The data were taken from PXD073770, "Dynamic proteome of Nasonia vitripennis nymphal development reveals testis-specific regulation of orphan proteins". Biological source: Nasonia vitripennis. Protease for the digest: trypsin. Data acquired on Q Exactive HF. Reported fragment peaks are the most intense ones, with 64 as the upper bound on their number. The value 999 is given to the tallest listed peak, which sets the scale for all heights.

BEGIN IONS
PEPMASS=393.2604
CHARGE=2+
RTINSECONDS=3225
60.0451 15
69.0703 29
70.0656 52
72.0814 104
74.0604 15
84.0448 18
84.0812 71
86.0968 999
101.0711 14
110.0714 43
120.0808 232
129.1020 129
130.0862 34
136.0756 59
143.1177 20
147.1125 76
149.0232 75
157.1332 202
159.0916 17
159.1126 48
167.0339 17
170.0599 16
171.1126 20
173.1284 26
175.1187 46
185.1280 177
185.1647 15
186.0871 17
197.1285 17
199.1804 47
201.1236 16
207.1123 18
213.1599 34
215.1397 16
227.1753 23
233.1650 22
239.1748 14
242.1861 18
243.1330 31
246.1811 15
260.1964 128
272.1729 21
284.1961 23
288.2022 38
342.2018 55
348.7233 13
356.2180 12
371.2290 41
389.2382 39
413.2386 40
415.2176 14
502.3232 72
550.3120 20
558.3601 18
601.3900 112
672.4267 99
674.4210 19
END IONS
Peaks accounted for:
147.11 → y1
260.20 → y2
389.24 → y3
502.32 → y4
601.39 → y5
672.43 → y6
185.13 → b2
284.20 → b3
129.10 → y1-H2O
130.09 → y1-NH3
242.19 → y2-H2O
371.23 → y3-H2O
157.13 → a2
143.12 → AV-CO internal
171.11 → AV internal
185.16 → VL-CO internal
213.16 → VL internal
215.14 → LE-CO internal
243.13 → LE internal
342.20 → VLE internal
356.22 → LEL internal
413.24 → AVLE internal
72.08 → Imm-V
84.04 → Imm-E-H2O
84.08 → Imm-K-NH3
86.10 → Imm-L/I
Best candidate: IAVLELK
Assignment confidence: 0.98
Molecular formula: C37H68N8O10 | Mass error: +0.5 ppm | Share of listed intensity explained: 71% | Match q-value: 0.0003 | Neutral mass: 784.506 Da | Order taken from the database: none